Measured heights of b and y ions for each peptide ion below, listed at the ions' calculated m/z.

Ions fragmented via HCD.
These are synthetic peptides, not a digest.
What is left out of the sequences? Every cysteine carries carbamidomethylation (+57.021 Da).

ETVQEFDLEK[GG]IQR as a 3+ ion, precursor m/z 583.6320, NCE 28
175.119   58 = y1
231.098   24 = b2
303.178   72 = y2
329.703   36 = y4²⁺
394.225   22 = y5²⁺
416.262   79 = y3
450.767   57 = y6²⁺
508.280   47 = y7²⁺
581.814   77 = y8²⁺
646.336   83 = y9²⁺
658.399   90 = y4
710.365   100 = y10²⁺
759.899   74 = y11²⁺
787.442   88 = y5
810.423   10 = y12²⁺
900.526   29 = y6
1015.553   46 = y7
1162.621   25 = y8
1291.664   13 = y9

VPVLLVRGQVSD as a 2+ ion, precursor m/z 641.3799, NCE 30
134.045   3 = y1
197.128   92 = b2
221.077   32 = y2
296.197   29 = b3
320.145   9 = y3
409.281   22 = b4
481.811   36 = b9²⁺
505.225   2 = y5
522.365   14 = b5
531.345   12 = b10²⁺
574.861   6 = b11²⁺
591.846   75 = y11²⁺
661.326   21 = y6
760.395   53 = y7
777.535   6 = b7
873.479   72 = y8
962.615   25 = b9
986.563   100 = y9
1061.683   13 = b10
1085.631   60 = y10
1182.684   19 = y11

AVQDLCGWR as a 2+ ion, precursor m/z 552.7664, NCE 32
171.113   40 = b2
175.119   21 = y1
289.629   7 = y4²⁺
299.171   10 = b3
346.171   5 = y5²⁺
361.198   8 = y2
414.198   10 = b4
418.220   59 = y3
467.714   9 = y7²⁺
517.248   2 = y8²⁺
527.282   1 = b5
578.250   68 = y4
691.334   55 = y5
806.361   92 = y6
934.420   100 = y7
1033.488   1 = y8

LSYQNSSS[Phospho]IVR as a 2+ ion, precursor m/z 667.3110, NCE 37
175.119   100 = y1
201.123   47 = b2
274.187   38 = y2
387.271   29 = y3
492.245   7 = b4
728.334   19 = y6
842.377   25 = y7

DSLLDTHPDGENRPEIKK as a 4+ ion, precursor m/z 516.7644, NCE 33
130.102   4 = y3³⁺
147.113   41 = y1
203.066   29 = b2
275.208   6 = y2
316.150   8 = b3
388.292   5 = y3
428.230   4 = y11³⁺
442.769   9 = y7²⁺
473.916   13 = y12³⁺
507.599   24 = y13³⁺
535.801   21 = y9²⁺
545.941   34 = y14³⁺
583.636   69 = y15³⁺
593.315   9 = y10²⁺
621.330   21 = y16³⁺
641.841   100 = y11²⁺
645.309   7 = b6
710.371   21 = y12²⁺
760.894   9 = y13²⁺
818.408   23 = y14²⁺
874.950   5 = y15²⁺
1070.595   4 = y9
1282.675   7 = y11

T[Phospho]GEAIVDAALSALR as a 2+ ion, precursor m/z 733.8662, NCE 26
175.119   3 = y1
239.043   5 = b2
288.203   3 = y2
359.240   5 = y3
368.085   31 = b3
439.122   22 = b4
446.272   13 = y4
552.207   12 = b5
559.356   9 = y5
630.393   11 = y6
651.275   3 = b6
701.430   13 = y7
816.457   43 = y8
908.376   1 = b9
915.526   100 = y9
1028.610   30 = y10
1099.647   38 = y11
1285.711   2 = y13

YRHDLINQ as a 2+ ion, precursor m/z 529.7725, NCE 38
147.076   24 = y1
261.119   19 = y2
286.632   41 = b4²⁺
320.172   13 = b2
343.174   23 = b5²⁺
456.738   4 = b7²⁺
457.231   12 = b3
572.258   100 = b4
685.342   71 = b5
798.426   17 = b6
895.474   10 = y7
912.469   16 = b7

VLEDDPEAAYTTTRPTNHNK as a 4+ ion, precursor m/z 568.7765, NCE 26
147.113   2 = y1
213.160   17 = b2
261.156   4 = y2
342.202   3 = b3
390.539   3 = y10³⁺
444.893   11 = y11³⁺
457.229   4 = b4
484.257   8 = y8²⁺
492.251   1 = y13³⁺
512.258   2 = y4
534.781   36 = y9²⁺
567.617   22 = y15³⁺
572.256   25 = b5
585.305   85 = y10²⁺
605.959   3 = y16³⁺
666.836   100 = y11²⁺
669.309   16 = b6
702.355   65 = y12²⁺
710.358   4 = y6
725.010   2 = y19³⁺
737.873   57 = y13²⁺
798.352   30 = b7
802.395   8 = y14²⁺
850.921   13 = y15²⁺
869.389   19 = b8
940.426   17 = b9
965.948   4 = y17²⁺

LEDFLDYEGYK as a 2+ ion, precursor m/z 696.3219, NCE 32
147.113   27 = y1
243.134   70 = b2
358.161   57 = b3
367.198   49 = y3
496.240   46 = y4
659.304   55 = y5
774.330   80 = y6
887.415   65 = y7
1034.483   56 = y8
1149.510   100 = y9
1278.552   21 = y10

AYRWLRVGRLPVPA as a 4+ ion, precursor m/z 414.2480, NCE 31
235.108   3 = b2
289.148   3 = b4²⁺
334.859   4 = b8³⁺
345.690   2 = b5²⁺
391.209   13 = b3
473.961   75 = y12³⁺
482.806   100 = y9²⁺
501.785   51 = b8²⁺
522.312   1 = b13³⁺
528.316   92 = y13³⁺
539.348   27 = y10²⁺
577.288   11 = b4
632.388   6 = y11²⁺
652.414   7 = y6
690.372   14 = b5

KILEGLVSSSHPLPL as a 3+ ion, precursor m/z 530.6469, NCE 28
132.102   3 = y1
229.155   73 = y2
242.186   2 = b2
355.270   1 = b3
377.247   4 = b7²⁺
419.227   5 = y8²⁺
420.763   3 = b8²⁺
439.292   4 = y4
468.761   3 = y9²⁺
484.313   3 = b4
541.334   15 = b5
576.325   18 = b11²⁺
624.851   11 = b12²⁺
654.419   64 = b6
663.382   7 = y6
681.393   100 = b13²⁺
729.919   2 = b14²⁺
750.414   10 = y7
753.487   14 = b7
837.446   45 = y8
936.515   5 = y9
1014.583   2 = b10
1151.642   2 = b11

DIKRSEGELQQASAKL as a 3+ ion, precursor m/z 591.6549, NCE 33
132.102   31 = y1
229.118   27 = b2
257.161   12 = b4²⁺
260.197   100 = y2
300.677   4 = b5²⁺
309.184   4 = y6²⁺
331.234   29 = y3
365.198   10 = b6²⁺
373.214   4 = y7²⁺
393.709   4 = b7²⁺
418.266   52 = y4
429.756   4 = y8²⁺
458.230   60 = b8²⁺
489.303   63 = y5
513.314   4 = b4
514.772   52 = b9²⁺
578.801   65 = b10²⁺
587.309   31 = y11²⁺
600.346   48 = b5
617.362   50 = y6
642.831   29 = b11²⁺
678.349   15 = b12²⁺
708.876   8 = y13²⁺
721.865   13 = b13²⁺
729.389   23 = b6
745.420   31 = y7
757.384   12 = b14²⁺
772.923   33 = y14²⁺
786.410   12 = b7
821.431   6 = b15²⁺
858.504   10 = y8
915.453   69 = b8
1028.537   29 = b9
1044.568   4 = y10
1156.596   19 = b10

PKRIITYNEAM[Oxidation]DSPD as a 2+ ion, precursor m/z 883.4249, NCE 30
231.098   100 = y2
318.130   21 = y3
382.256   5 = b3
495.340   3 = b4
558.314   7 = b9²⁺
593.833   13 = b10²⁺
608.424   16 = b5
651.229   3 = y6
667.350   15 = b11²⁺
724.864   17 = b12²⁺
768.380   39 = b13²⁺
816.906   5 = b14²⁺
872.535   9 = b7
986.578   8 = b8
1115.621   13 = b9
1186.658   17 = b10
1333.693   5 = b11
1448.720   10 = b12
1535.752   12 = b13